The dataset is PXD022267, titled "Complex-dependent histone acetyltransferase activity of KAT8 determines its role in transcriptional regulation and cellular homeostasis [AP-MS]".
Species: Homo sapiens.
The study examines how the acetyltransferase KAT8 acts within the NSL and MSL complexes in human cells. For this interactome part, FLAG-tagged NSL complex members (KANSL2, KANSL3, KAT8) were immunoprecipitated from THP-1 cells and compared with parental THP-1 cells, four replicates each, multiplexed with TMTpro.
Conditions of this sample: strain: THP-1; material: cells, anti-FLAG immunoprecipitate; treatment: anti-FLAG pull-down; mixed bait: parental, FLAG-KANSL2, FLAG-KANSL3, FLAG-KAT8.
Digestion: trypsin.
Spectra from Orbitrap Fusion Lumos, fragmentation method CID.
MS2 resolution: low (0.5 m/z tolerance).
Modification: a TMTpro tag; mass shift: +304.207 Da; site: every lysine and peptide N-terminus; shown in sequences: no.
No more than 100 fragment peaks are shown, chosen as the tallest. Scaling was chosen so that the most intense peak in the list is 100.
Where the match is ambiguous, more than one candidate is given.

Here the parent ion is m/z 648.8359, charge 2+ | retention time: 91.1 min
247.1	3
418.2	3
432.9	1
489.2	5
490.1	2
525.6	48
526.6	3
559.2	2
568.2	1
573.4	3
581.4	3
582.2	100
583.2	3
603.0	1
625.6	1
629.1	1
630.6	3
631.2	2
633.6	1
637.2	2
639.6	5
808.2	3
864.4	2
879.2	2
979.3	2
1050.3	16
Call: LAPDYDALD
How sure: 0.90
PTMs: only the fixed ones | Molecular formula: C52[13C]7H90N10[15N]2O20 | Calculated mass: 1295.6570 Da | Precursor mass error: +0.2 ppm | Explained intensity: 17% | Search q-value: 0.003 | Protein: Large ribosomal subunit protein uL23 (RPL23A, P62750) | Protein positions: 140-148 | Specificity: one end was not made by the enzyme | Order not shown by the fragments: P3-Y5, L8-D9
Ions assigned: 1050.3: b7, 639.6: precursor-18(2+), 489.2: b2, 418.2: b1, 808.2: y7, 247.1: y2, 979.3: b6, 864.4: b5